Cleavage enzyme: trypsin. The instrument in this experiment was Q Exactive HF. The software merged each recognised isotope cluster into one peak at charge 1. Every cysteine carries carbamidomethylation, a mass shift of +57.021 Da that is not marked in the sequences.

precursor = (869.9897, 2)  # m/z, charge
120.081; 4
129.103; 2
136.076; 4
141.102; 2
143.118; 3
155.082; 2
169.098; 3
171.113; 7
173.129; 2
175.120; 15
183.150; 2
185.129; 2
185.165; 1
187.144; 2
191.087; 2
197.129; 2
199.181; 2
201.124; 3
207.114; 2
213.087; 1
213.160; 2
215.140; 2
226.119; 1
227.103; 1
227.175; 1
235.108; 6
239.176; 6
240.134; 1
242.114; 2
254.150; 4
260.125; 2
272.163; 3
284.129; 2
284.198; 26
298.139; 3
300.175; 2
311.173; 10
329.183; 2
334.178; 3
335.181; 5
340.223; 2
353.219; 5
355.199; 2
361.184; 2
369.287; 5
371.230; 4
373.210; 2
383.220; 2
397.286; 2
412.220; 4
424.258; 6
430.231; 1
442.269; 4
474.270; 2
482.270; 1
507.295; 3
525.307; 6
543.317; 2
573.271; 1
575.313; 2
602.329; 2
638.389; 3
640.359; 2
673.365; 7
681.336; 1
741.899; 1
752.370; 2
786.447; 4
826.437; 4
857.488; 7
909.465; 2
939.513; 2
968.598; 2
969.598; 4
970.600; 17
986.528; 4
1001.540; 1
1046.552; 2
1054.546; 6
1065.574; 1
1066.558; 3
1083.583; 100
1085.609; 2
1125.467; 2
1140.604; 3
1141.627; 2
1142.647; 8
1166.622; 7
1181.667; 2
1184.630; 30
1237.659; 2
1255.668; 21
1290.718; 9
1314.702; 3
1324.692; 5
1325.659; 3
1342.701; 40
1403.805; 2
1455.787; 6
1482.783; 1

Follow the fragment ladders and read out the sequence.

Precursor: m/z 869.9897; charge: 2+; neutral mass: 1737.965 Da.

y series | from C-terminus | start H2O + H+ (19.018):
y1 175.120: +156.102 = R
y ion 361.184: +186.064 = maybe W, or A + D, or E + G; order not shown
y ion 474.270: +113.086 = L/I
y ion 602.329: +128.059 = Q
y ion 673.365: +71.036 = A
y ion 786.447: +113.082 = L/I
y ion 857.488: +71.041 = A
y ion 986.528: +129.040 = E
y ion 1083.583: +97.055 = P
y ion 1184.630: +101.047 = T
y ion 1255.668: +71.038 = A
y ion 1342.701: +87.033 = S
y ion 1455.787: +113.086 = L/I
Interval from the last y ion to the full peptide (MH+): 283.19 = residues left unassigned

b ladder, read from the N-terminal end, beginning with a proton (1.007):
b2 171.113: +170.106 = maybe A + V, or G + L/I; order not shown
b3 284.198: +113.085 = L/I
b4 397.286: +113.088 = L/I

Partial sequence: [170.106 Da]LLSATPEALAQL[186.064 Da]R. Read L as L or I.

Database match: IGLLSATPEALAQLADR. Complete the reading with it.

170.106: IG, 170.106 by calculation
186.064: AD, 186.064 by calculation
The peptide's calculated mass is 1737.962 Da.

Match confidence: near certain
Interpreted peaks:
1083.583	y10
1342.701	y13
1184.630	y11
284.198	b3
1255.668	y12
175.120	y1
171.113	b2
1166.622	y11-18
857.488	y8
673.365	y6
1455.787	y14
369.287	a4
1324.692	y13-18
371.230	int. GLLS
986.528	y9
786.447	y7
254.150	int. LSA-18
201.124	int. LS
143.118	a2
1066.558	y10-17
272.163	int. LSA
298.139	int. PEA
638.389	b7-18
474.270	y4
1237.659	y12-18
199.181	int. LL-28
602.329	y5
373.210	int. LSAT
397.286	b4
361.184	y3
173.129	int. LS-28
260.125	int. SAT
242.114	int. SAT-18
185.129	int. AL
227.175	int. LL
1065.574	y10-18
227.103	int. PE